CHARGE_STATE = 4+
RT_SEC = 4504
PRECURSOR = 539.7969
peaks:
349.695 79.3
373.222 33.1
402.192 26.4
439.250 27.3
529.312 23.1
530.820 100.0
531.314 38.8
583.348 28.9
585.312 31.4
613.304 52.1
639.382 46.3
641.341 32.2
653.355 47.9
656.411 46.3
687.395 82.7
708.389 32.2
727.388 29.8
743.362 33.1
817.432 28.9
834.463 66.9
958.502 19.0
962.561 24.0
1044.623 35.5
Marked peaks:
687.395  y6
834.463  y7
962.561  y8
613.304  b6
817.432  y7-NH3
708.389  b7-H2O
653.355  b12-NH3 2+
585.312  a6
373.222  int PKF
Peptide: SGHALFIEELPKFNAELIK
P(correct): 0.60
Could also be: anything else, probability 0.40
Neutral mass: 2155.158 Da

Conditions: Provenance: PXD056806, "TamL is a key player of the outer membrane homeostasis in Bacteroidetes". The sample originates from Flavobacterium johnsoniae. The sample: medium: CYE medium. Digested with trypsin. Spectra were acquired on timsTOF Pro.